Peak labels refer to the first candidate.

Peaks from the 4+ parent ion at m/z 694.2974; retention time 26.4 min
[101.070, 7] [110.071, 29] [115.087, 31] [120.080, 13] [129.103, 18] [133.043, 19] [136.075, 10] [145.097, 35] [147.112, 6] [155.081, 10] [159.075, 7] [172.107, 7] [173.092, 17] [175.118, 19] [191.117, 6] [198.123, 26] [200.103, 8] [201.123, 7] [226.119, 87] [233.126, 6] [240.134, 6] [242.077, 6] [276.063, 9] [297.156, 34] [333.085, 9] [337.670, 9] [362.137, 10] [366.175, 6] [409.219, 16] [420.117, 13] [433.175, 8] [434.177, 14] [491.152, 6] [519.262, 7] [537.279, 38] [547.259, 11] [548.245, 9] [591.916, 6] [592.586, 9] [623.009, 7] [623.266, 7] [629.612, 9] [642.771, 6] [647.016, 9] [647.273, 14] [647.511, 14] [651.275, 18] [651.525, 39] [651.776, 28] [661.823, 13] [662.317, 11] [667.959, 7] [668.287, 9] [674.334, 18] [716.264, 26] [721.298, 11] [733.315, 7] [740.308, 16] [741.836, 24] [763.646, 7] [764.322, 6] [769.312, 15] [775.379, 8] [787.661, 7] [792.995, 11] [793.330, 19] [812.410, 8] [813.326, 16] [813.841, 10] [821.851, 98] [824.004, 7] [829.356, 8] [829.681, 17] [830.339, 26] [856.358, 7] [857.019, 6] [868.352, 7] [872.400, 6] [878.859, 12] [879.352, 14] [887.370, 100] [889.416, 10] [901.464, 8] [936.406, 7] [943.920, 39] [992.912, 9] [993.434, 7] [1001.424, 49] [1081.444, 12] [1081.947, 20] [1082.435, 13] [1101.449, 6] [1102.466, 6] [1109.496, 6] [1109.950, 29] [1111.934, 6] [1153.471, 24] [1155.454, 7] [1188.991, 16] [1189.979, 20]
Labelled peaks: 175.118 -> y(1)+; 409.219 -> y(3)+; 537.279 -> y(4)+; 674.334 -> y(5)+; 337.670 -> y(5)++; 775.379 -> y(6)+; 889.416 -> y(7)+; 1109.496 -> y(9)+; 661.823 -> y(11)++; 741.836 -> y(12)++; 821.851 -> y(13)++; 548.245 -> y(13)+++; 887.370 -> y(14)++; 591.916 -> y(14)+++; 943.920 -> y(15)++; 629.612 -> y(15)+++; 667.959 -> y(16)+++; 1081.444 -> y(17)++; 721.298 -> y(17)+++; 1109.950 -> y(18)++; 740.308 -> y(18)+++; 1153.471 -> y(19)++; 769.312 -> y(19)+++; 1188.991 -> y(20)++; 792.995 -> y(20)+++; 651.275 -> y(22)++++; 173.092 -> b(2)+; 1001.424 -> b(10)+; 872.400 -> y(7)-NH3+; 733.315 -> y(12)-NH3++; 813.326 -> y(13)-NH3++; 878.859 -> y(14)-NH3++; 992.912 -> y(16)-NH3++; 1101.449 -> y(18)-NH3++; 155.081 -> b(2)-H2O+; 145.097 -> a(2)+; 159.075 -> int. AS; 172.107 -> int. QA-CO; 198.123 -> int. PQ-CO; 200.103 -> int. QA; 226.119 -> int. PQ; 276.063 -> int. C(+57.02)D; 297.156 -> int. APQ; 333.085 -> int. GC(+57.02)D; 420.117 -> int. SGC(+57.02)D; 101.070 -> immonium Q; 110.071 -> immonium H; 133.043 -> immonium C(cam); 136.075 -> immonium Y; 651.525 -> y(22)++++ 13C; 651.776 -> y(22)++++ 13C2; 793.330 -> y(20)+++ 13C; 1081.947 -> y(17)++ 13C
Rank 1: TAPQASGC(+57.02)DLMC(+57.02)C(+57.02)GRGYNTHQYAR
Reliability: 0.99
Mods: carbamidomethylation on C8, carbamidomethylation on C12 and carbamidomethylation on C13
Molecular formula: C111H172N38O38S4
Error: +1.0 ppm
Intensity explained: 70%

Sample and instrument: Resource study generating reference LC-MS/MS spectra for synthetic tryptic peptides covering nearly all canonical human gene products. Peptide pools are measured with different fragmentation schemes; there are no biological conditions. Sample conditions: run type: standard. Precursors were fragmented using HCD. Sample: chemically synthesised peptides.